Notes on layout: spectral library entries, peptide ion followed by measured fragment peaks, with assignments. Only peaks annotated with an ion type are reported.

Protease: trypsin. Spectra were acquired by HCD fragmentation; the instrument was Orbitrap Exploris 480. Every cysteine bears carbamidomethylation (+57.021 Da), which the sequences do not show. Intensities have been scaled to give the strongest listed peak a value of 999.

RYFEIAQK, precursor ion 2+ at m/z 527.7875
908.462;390 b7
891.440;25 b7-NH3
880.469;289 a7
780.403;999 b6
763.375;81 b6-NH3
752.408;471 a6
709.366;752 b5
692.341;56 b5-NH3
681.372;183 a5
596.283;929 b4
579.258;72 b4-NH3
568.292;84 a4
519.274;321 p-NH3²⁺
467.240;72 b3
459.291;77 y4
390.703;21 b6²⁺
346.209;132 y3
329.183;30 y3-NH3
320.173;20 b2
292.179;21 a2
275.173;115 y2
258.144;419 y2-NH3
257.160;171 y2-H2O
200.102;77 internal-AQ
147.113;560 y1
136.075;20 immonium Y
130.086;398 y1-NH3
129.102;800 y1-H2O
120.081;20 immonium F
Estimated probability: 99%

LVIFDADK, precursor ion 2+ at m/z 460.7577
807.428;102 y7
708.356;526 y6
595.271;312 y5
448.205;202 y4
376.186;118 internal-IFD
333.178;225 y3
262.141;108 y2
213.160;280 b2
185.165;839 a2
147.113;202 y1
130.086;64 y1-NH3
129.102;352 y1-H2O
120.081;999 immonium F
Estimated probability: 99%

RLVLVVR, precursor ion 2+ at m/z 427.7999
698.492;306 y6
680.479;204 b6
652.487;233 a6
585.408;257 y5
581.412;417 b5
564.383;125 b5-NH3
553.418;150 a5
486.340;111 y4
482.345;251 b4
465.319;62 b4-NH3
419.287;723 p-NH3²⁺
369.262;60 b3
274.188;74 y2
257.161;173 y2-NH3
253.163;94 b2-NH3
175.119;999 y1
158.092;250 y1-NH3
157.109;168 y1-H2O
Estimated probability: 99%

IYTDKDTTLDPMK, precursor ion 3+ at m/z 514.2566
1163.559;94 y10
1048.538;72 y9
920.436;325 y8
902.433;37 y8-H2O
805.413;179 y7
714.839;152 y12²⁺ 13C
714.336;124 y12²⁺
705.833;36 y12-NH3²⁺
704.365;117 y6
632.807;190 y11²⁺
603.319;86 y5
582.292;78 y10²⁺
524.772;105 y9²⁺
490.232;131 y4
460.201;90 internal-TDKD
375.206;999 y3
357.198;44 y3-H2O
345.179;34 internal-TDK
327.168;39 internal-TDK-H2O
278.153;212 y2
277.154;84 b2
265.116;36 internal-YT
249.160;561 a2
247.110;41 internal-YT-H2O
244.128;98 internal-DK
237.124;98 internal-YT-CO
229.099;153 internal-PM
217.083;34 internal-TD
201.105;131 internal-PM-CO
189.088;38 internal-TD-CO
147.113;410 y1
136.076;998 immonium Y
130.086;154 y1-NH3
129.102;763 y1-H2O
Estimated probability: 99%

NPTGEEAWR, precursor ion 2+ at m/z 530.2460
848.389;657 y7
830.377;121 y7-H2O
747.342;999 y6
729.331;93 y6-H2O
690.320;178 y5
672.312;74 y5-H2O
561.278;439 y4
543.269;74 y4-H2O
473.223;239 y8²⁺
432.235;357 y3
415.694;41 y7-H2O²⁺
361.198;239 y2
344.171;63 y2-NH3
296.124;72 b3-NH3
212.103;199 b2
199.107;76 internal-PT
195.076;208 b2-NH3
184.108;130 a2
175.119;302 y1
171.113;138 internal-PT-CO
159.094;53 immonium W
159.078;70 internal-TG
158.093;46 y1-NH3
141.066;47 internal-TG-H2O
Estimated probability: 99%